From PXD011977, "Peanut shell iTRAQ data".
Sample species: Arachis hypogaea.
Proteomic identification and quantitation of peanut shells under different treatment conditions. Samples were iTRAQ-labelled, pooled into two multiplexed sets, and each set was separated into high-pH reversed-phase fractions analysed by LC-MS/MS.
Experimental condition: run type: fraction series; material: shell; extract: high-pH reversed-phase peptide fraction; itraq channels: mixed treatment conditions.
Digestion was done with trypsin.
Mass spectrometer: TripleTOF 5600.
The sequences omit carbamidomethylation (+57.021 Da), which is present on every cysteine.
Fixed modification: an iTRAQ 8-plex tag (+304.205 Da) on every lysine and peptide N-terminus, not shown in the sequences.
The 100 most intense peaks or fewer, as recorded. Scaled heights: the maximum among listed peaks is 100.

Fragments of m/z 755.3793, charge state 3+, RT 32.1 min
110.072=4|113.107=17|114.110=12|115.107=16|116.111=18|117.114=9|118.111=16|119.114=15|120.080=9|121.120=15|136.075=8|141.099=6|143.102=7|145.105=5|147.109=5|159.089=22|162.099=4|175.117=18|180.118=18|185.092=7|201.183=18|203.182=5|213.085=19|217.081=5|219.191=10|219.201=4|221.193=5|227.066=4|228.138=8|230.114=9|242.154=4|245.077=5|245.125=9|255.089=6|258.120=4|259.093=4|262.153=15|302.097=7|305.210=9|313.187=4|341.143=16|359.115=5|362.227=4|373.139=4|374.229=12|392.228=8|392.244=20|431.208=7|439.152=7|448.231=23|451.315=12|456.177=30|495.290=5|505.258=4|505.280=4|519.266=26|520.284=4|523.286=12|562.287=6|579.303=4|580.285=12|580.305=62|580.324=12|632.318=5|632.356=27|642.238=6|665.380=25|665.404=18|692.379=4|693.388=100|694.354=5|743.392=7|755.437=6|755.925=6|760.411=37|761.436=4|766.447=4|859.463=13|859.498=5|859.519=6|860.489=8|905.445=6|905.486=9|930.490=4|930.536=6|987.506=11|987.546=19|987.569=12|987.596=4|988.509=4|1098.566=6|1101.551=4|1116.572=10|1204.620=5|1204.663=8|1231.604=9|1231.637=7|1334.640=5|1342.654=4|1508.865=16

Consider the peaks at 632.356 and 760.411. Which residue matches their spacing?
Peak-to-peak difference 128.055; matches glutamine (Q), residue mass 128.059.

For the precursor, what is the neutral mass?
Neutral mass: 2263.116 Da; formula: (m/z − 1.00728) × 3.

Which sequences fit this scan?
  SMGLPDQDEGAVQLAWSR - almost certain

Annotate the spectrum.
b4 at 693.388 | b3 at 580.305 | y6 at 760.411 | y5 at 632.356 | y4 at 519.266 | y3 at 448.231 | W immonium at 159.089 | b1 at 392.244 | int(PD) at 213.085 | y9 at 987.546 | y1 at 175.117 | tag reporter at 116.111 | tag reporter at 113.107 | tag reporter at 115.107 | tag reporter at 118.111 | int(PDQ) at 341.143 | tag reporter at 119.114 | tag reporter at 121.120 | y2 at 262.153 | y7 at 859.463 | tag reporter at 114.110 | b2 at 523.286 | y10 at 1116.572 | b6 at 905.486 | tag reporter at 117.114 | y2-NH3 at 245.125 | y11 at 1231.604 | intact tag at 305.210 | y3-NH3 at 431.208 | int(PD-CO) at 185.092 | y6-NH3 at 743.392 | int(DEG) at 302.097 | y10-H2O at 1098.566 | int(PDQDEG) at 642.238 | b3-H2O at 562.287 | int(DE) at 245.077 | int(DE-CO) at 217.081 | b10 at 1334.640 | a2 at 495.290 | int(DE-H2O) at 227.066 | b2-H2O at 505.280 | y12-NH3 at 1342.654 | int(QLA) at 313.187